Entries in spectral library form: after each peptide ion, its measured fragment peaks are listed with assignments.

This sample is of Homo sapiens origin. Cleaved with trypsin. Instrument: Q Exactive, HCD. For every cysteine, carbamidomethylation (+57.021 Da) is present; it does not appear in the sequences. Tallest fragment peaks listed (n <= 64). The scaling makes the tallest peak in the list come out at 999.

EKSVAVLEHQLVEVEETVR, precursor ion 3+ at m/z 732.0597
* 175.1186	112 = y1
* 222.1231	163
* 240.1335	999 = b2-H2O
* 258.1440	223 = b2
* 266.1237	43 = internal-HQ
* 309.1546	60
* 311.1703	49
* 327.1654	86 = b3-H2O
* 345.1750	120 = b3
* 357.2119	64 = internal-SVAV
* 375.2344	81 = y3
* 398.2406	65
* 408.2232	47
* 426.2336	119 = b4-H2O
* 444.2422	58 = b4
* 451.2532	199
* 453.2322	57
* 465.7501	88
* 496.7785	64
* 497.2726	130 = b9++
* 504.2767	141 = y4
* 508.2501	46 = internal-LEHQ
* 538.2989	41
* 552.2947	216 = b10-H2O++
* 561.2998	153 = b10++
* 592.3183	69 = y10-H2O++
* 594.8397	93
* 596.3384	79 = b6-H2O
* 599.2886	61
* 599.8458	58
* 600.3459	70
* 603.8450	79
* 608.8361	127 = b11-H2O++
* 617.8409	137 = b11++
* 633.3185	262 = y5
* 658.3698	78 = b12-H2O++
* 667.3754	85 = b12++
* 669.8524	215 = y11++
* 678.3558	51
* 689.0452	77 = y18+++
* 715.3642	207 = y6-NH3
* 720.0524	45
* 720.3888	141
* 722.8912	61 = b13-H2O++
* 726.0565	586 = precursor-H2O+++
* 734.3765	93 = y12++
* 790.9153	275 = y13++
* 840.4497	284 = y14++
* 843.4205	46 = y7-H2O
* 861.4286	547 = y7
* 864.4550	68
* 867.4600	41 = y15-NH3++
* 875.9683	532 = y15++
* 925.5027	237 = y16++
* 960.0158	84 = y17-H2O++
* 960.5001	562 = y8
* 969.0184	984 = y17++
* 975.5223	48 = b9-H2O
* 977.5394	47
* 993.5323	56 = b9
* 1073.5811	301 = y9
* 1076.6023	41
* 1201.6409	131 = y10
* 1338.7000	62 = y11
Probability correct: 99%

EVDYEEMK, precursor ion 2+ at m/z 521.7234
* 84.0451	72 = immonium E-H2O
* 84.0815	59 = immonium K-NH3
* 86.0970	254
* 87.0559	42
* 88.0399	245 = immonium D
* 101.0713	35
* 102.0554	97 = a1
* 104.0533	33 = immonium M
* 120.0810	54
* 129.1023	161 = y1-H2O
* 130.0864	87 = y1-NH3
* 136.0756	709 = immonium Y
* 141.1023	35
* 147.1127	322 = y1
* 155.1180	41
* 175.1186	69
* 183.1127	999
* 183.1486	32
* 199.1805	56
* 200.1392	217
* 201.1232	603 = a2
* 211.1075	357 = b2-H2O
* 227.1753	30
* 228.1339	133
* 229.1178	105 = b2
* 230.1273	32
* 248.1392	60
* 251.1024	252 = internal-DY-CO
* 258.1233	68
* 259.0900	59 = internal-EE
* 260.1434	30 = y2-H2O
* 272.1713	86
* 276.1348	65
* 278.1530	332 = y2
* 279.0971	82 = internal-DY
* 293.1118	57 = internal-YE
* 294.1807	158
* 326.1347	144 = b3-H2O
* 335.6606	179
* 350.1550	48 = y5++
* 357.1910	51
* 375.2018	80
* 389.1858	158 = y3-H2O
* 406.7544	35
* 407.1967	149 = y3
* 408.1377	40 = internal-DYE
* 422.1561	37 = internal-YEE
* 423.3216	84
* 441.3321	324
* 461.2029	60
* 465.2342	144
* 489.1984	38 = b4-H2O
* 513.7558	86
* 518.2276	115 = y4-H2O
* 536.2379	403 = y4
* 537.1688	47
* 537.2527	52
* 633.3136	33
* 670.3157	259
* 699.2994	223 = y5
* 769.3793	40
* 813.3099	58
* 814.3272	413 = y6
* 816.3450	36
Probability correct: 99%